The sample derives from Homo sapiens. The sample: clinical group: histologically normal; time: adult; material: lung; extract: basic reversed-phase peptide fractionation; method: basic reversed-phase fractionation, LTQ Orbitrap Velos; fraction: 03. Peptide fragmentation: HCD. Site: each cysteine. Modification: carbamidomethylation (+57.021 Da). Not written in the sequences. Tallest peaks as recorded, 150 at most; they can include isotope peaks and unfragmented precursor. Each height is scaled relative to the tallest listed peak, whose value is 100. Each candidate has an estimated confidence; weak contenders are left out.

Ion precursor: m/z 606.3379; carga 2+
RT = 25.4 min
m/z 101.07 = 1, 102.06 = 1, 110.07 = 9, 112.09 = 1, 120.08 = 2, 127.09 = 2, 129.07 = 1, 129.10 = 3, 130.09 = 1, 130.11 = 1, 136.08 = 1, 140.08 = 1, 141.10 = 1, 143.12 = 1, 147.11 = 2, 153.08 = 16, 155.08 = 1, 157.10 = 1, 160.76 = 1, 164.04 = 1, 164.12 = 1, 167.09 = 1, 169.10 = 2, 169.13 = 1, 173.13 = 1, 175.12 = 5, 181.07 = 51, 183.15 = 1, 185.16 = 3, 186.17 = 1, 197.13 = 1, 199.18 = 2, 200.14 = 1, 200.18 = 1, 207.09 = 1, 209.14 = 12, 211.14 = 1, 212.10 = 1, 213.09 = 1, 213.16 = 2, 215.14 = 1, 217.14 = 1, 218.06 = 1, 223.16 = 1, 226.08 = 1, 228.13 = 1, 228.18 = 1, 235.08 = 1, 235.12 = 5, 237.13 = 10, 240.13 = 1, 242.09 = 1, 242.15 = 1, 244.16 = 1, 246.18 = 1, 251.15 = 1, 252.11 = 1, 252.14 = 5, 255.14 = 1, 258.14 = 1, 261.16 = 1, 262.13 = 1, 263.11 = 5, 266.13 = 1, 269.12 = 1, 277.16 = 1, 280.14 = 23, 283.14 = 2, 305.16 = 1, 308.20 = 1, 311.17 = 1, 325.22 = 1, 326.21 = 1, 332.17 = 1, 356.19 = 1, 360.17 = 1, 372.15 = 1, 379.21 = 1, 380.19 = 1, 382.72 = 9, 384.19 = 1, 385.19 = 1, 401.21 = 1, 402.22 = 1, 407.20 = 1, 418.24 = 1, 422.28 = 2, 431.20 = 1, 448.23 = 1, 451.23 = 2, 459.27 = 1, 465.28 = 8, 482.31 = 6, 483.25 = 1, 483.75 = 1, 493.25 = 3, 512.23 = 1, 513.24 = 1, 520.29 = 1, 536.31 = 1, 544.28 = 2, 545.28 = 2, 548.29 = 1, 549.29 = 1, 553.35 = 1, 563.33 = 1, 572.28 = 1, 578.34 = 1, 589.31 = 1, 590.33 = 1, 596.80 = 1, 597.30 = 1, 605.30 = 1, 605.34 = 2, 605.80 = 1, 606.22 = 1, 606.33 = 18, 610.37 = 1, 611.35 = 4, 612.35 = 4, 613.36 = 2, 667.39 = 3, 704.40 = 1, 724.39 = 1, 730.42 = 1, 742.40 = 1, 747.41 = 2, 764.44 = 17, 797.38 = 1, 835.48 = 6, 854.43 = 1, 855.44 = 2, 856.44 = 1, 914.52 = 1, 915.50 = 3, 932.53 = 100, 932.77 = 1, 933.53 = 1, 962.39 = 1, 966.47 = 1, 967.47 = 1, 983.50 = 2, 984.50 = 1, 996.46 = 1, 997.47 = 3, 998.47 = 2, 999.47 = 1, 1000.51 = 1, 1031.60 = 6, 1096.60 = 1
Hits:
#1 [Carbamyl]-HVPAPGGAPPIR	0.99
Modified residues: carbamylation on the N-terminus | Chemical formula: C54H86N18O14 | Intensity explained: 70% | Bonds covered: 8 of 11 | Protein's organism: Homo sapiens | Precursor neutral mass: 1210.661 Da | Order not fixed by the main ion series: G7-A8, P9-I11
Peak assignments: 175.12 [y1], 482.31 [y4], 610.37 [y6], 667.39 [y7], 764.44 [y8], 382.72 [y8++], 835.48 [y9], 418.24 [y9++], 932.53 [y10], 1031.60 [y11], 181.07 [b1], 280.14 [b2], 448.23 [b4], 545.28 [b5], 465.28 [y4-NH3], 536.31 [y5-NH3], 747.41 [y8-NH3], 915.50 [y10-NH3], 262.13 [b2-H2O], 153.08 [a1], 252.14 [a2], 606.33 [prec++], 101.07 [GA-CO internal], 127.09 [PG-CO internal], 129.07 [GA internal], 141.10 [PA-CO internal], 155.08 [PG internal], 169.10 [PA internal], 169.13 [VP-CO internal], 183.15 [PI-CO internal], 197.13 [VP internal], 211.14 [PI internal], 212.10 [PGG internal], 283.14 [APGG internal], 308.20 [PPI internal], 380.19 [PAPGG internal], 451.23 [PAPGGA internal], 110.07 [imm(H)], 112.09 [imm(R-NH3)], 933.53 [y10 isotope]